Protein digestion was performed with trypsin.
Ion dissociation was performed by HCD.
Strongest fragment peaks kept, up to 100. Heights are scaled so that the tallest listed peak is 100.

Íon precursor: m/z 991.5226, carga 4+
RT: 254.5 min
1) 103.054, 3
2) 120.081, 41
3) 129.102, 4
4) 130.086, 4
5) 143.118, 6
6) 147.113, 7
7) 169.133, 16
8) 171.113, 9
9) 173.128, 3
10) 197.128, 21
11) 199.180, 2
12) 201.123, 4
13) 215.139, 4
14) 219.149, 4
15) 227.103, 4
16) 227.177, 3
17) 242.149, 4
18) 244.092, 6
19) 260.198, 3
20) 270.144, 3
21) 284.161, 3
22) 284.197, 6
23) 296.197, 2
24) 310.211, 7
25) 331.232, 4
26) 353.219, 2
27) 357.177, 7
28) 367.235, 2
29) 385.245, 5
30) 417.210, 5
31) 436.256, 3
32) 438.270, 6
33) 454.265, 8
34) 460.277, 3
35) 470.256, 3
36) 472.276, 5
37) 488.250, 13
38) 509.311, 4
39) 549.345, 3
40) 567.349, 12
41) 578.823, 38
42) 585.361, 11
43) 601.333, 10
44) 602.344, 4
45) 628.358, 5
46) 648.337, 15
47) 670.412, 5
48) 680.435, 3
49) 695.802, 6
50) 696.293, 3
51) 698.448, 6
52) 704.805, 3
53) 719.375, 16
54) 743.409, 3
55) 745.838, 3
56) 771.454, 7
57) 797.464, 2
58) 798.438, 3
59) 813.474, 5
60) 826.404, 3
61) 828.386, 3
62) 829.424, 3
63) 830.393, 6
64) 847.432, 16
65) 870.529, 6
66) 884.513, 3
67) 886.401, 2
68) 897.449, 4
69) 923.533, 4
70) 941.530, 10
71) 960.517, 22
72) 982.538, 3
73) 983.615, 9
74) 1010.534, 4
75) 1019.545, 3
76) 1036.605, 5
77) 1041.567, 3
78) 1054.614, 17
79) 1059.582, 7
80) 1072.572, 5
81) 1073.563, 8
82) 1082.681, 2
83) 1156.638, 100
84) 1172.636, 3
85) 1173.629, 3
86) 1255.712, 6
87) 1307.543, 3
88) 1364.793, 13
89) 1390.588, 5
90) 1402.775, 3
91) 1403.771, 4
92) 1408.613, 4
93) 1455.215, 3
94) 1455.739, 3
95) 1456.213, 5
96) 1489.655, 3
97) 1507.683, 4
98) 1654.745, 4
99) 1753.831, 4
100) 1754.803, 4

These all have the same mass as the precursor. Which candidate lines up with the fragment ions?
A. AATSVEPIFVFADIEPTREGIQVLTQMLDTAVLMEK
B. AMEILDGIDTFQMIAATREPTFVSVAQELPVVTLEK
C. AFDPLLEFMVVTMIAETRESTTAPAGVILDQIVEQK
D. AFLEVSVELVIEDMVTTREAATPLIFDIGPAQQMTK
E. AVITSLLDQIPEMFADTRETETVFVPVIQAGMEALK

Answer E: AVITSLLDQIPEMFADTRETETVFVPVIQAGMEALK. Ion matches (b and y): 2 for A, 2 for B, 1 for C, 1 for D and 24 for E.

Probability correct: 99%
Annotation: [(147.113, "y1"), (260.198, "y2"), (331.232, "y3"), (460.277, "y4"), (648.337, "y6"), (719.375, "y7"), (847.432, "y8"), (960.517, "y9"), (1059.582, "y10"), (1156.638, "y11"), (578.823, "y11^2"), (1255.712, "y12"), (628.358, "y12^2"), (1402.775, "y13"), (1455.215, "y26^2"), (171.113, "b2"), (284.197, "b3"), (385.245, "b4"), (472.276, "b5"), (585.361, "b6"), (698.448, "b7"), (813.474, "b8"), (941.530, "b9"), (1054.614, "b10"), (129.102, "y1-H2O"), (130.086, "y1-NH3"), (829.424, "y8-H2O"), (1041.567, "y10-H2O"), (367.235, "b4-H2O"), (454.265, "b5-H2O"), (567.349, "b6-H2O"), (680.435, "b7-H2O"), (1036.605, "b10-H2O"), (143.118, "a2"), (169.133, "internal-VP-CO"), (173.128, "internal-SL-CO"), (197.128, "internal-VP"), (199.180, "internal-LL-CO"), (201.123, "internal-SL"), (215.139, "internal-IT"), (227.103, "internal-PE"), (227.177, "internal-LL"), (242.149, "internal-QI"), (244.092, "internal-DQ"), (296.197, "internal-VPV"), (310.211, "internal-PVI"), (357.177, "internal-LDQ"), (438.270, "internal-PVIQ"), (488.250, "internal-TRET"), (509.311, "internal-PVIQA"), (120.081, "imm F"), (1403.771, "y13 iso1")]